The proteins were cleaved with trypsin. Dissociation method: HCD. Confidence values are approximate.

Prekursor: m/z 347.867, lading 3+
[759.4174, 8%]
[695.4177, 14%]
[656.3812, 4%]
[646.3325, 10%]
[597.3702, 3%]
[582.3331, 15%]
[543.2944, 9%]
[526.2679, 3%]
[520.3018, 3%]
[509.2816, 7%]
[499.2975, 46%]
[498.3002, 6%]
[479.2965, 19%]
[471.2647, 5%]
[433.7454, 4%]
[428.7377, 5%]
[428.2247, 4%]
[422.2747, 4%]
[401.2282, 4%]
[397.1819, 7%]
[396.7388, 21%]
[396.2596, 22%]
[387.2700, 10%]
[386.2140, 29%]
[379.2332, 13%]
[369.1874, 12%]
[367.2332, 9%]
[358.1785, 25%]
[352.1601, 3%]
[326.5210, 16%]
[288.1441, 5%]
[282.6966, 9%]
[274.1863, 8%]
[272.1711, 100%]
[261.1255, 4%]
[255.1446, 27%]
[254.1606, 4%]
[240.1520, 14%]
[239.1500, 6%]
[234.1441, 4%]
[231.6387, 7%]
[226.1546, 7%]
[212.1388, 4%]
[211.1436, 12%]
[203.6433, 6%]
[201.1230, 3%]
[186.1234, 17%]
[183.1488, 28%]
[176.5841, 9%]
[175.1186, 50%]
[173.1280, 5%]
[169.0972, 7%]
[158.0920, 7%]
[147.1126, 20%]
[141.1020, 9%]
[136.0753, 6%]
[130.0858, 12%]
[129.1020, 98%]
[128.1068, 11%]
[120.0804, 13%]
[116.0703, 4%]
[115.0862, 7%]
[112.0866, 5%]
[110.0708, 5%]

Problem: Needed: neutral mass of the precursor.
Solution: 1040.579 Da, the result of (m/z minus 1.00728) times 3.

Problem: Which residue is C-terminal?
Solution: Arginine, R.

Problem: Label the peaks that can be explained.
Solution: 272.17 [y2+] | 175.12 [y1+] | 499.30 [y4+] | 386.21 [y3+] | 183.15 [int. PL-CO] | 255.14 [y2-NH3+] | 358.18 [int. PLM[+15.9949]] | 396.26 [b4+] | 396.74 [y7-CH4SO++] | 479.30 [b5-CH4SO+] | 186.12 [b2+] | 582.33 [y5-CH4SO+] | 695.42 [y6-CH4SO+] | 379.23 [b4-NH3+] | 211.14 [int. PL] | 369.19 [y3-NH3+] | 646.33 [y5+] | 543.29 [b5+] | 759.42 [y6+] | 169.10 [b2-NH3+] | 226.15 [int. KP] | 158.09 [y1-NH3+] | 428.74 [y7++] | 471.26 [int. PLM[+15.9949]L] | 112.09 [imm(R-NH3)] | 254.16 [y2-H2O+] | 261.13 [int. LM[+15.9949]] | 656.38 [b6+] | 526.27 [b5-NH3+]

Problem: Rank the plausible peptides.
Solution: GKPLM[+15.9949]LNPR (confident)

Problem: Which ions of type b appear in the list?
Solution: b2, b4, b5 and b6.